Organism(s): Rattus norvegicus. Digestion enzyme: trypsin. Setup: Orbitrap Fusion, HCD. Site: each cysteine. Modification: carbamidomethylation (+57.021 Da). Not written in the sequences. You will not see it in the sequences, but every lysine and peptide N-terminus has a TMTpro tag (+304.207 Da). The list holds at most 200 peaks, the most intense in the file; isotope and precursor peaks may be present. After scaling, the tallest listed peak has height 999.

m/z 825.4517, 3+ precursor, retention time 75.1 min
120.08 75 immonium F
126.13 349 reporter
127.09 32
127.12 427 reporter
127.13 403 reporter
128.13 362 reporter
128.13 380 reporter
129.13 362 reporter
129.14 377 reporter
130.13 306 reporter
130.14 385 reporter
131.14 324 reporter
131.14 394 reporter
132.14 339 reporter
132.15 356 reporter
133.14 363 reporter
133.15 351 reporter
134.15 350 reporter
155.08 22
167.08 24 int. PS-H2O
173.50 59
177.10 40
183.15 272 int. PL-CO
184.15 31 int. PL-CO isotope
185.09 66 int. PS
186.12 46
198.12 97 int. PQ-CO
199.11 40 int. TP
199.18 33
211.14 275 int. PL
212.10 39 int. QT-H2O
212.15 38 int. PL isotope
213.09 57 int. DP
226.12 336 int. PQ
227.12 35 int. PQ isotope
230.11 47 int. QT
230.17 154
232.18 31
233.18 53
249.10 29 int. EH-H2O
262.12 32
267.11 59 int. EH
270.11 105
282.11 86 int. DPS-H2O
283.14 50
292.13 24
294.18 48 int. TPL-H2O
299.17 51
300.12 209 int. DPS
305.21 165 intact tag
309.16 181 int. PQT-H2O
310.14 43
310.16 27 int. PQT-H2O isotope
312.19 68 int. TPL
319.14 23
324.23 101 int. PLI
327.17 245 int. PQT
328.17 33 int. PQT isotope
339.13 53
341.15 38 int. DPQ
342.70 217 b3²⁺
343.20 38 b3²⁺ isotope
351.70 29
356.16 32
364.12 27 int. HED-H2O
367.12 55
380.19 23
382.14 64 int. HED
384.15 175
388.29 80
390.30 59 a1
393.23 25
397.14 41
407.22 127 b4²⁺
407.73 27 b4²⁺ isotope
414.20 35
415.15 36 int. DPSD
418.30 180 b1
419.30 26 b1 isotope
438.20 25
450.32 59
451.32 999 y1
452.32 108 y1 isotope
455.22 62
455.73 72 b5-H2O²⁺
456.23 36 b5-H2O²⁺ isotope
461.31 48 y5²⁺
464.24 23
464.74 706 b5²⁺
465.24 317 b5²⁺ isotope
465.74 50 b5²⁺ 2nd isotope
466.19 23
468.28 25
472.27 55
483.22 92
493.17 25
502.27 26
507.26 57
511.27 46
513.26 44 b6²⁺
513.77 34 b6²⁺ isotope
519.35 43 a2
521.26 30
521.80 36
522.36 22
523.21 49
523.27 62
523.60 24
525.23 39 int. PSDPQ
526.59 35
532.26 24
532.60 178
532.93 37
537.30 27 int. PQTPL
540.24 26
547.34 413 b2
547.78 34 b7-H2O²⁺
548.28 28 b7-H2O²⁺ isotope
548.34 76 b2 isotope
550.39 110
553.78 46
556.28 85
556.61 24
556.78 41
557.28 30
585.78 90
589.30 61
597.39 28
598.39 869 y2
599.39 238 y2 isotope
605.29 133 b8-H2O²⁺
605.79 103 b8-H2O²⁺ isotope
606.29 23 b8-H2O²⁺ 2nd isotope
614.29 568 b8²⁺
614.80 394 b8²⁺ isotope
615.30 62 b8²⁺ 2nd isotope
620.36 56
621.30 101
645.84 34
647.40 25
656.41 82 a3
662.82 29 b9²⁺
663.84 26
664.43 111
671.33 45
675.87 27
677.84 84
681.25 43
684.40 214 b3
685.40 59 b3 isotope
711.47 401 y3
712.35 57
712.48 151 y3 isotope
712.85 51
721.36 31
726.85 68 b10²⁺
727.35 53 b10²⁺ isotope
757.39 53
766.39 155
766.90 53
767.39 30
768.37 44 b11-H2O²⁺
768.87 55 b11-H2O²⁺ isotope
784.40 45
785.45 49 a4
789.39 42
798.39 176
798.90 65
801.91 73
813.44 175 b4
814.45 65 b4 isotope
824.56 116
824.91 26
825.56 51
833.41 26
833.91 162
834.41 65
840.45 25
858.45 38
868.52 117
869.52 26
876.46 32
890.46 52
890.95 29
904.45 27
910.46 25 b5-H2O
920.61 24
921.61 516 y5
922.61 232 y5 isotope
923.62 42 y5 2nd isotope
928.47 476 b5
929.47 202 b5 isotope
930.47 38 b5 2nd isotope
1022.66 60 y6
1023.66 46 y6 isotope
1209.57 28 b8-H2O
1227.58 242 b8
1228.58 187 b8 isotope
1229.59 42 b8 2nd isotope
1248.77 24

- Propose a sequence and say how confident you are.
  1. LEHEDPSDPQTPLIFK | very strong, 99%

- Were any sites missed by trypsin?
  No missed sites.